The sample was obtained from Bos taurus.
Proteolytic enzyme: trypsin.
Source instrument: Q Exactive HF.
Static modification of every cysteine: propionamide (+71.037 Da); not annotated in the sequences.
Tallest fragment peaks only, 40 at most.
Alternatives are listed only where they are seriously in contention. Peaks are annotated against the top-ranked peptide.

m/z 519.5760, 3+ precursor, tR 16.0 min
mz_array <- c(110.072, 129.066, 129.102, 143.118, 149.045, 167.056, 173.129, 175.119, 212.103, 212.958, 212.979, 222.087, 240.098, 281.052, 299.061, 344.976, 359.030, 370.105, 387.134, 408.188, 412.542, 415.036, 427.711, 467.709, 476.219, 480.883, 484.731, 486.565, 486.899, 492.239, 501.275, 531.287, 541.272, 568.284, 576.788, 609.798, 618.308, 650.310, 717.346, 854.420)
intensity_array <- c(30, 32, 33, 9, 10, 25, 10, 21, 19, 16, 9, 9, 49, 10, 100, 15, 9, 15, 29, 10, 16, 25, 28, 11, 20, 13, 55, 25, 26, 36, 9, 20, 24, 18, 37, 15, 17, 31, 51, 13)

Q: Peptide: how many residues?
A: Number of residues: 13.

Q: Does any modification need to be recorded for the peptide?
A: Yes, this peptide carries oxidation on M3.

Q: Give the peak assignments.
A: 110.07 Imm-H, 175.12 y1, 240.10 b2-H2O, 387.13 b3-H2O, 427.71 y7^2, 476.22 y8-NH3^2, 484.73 y8^2, 531.29 y4, 541.27 y9^2, 568.28 y10-NH3^2, 576.79 y10^2, 618.31 y11-CH4SO^2, 650.31 y11^2, 717.35 y6, 854.42 y7

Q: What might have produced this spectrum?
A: EQM[Oxidation]ALNHGEEQVR, probability 99%

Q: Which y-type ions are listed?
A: y1, y4, y6, y7, y8, y9, y10 and y11.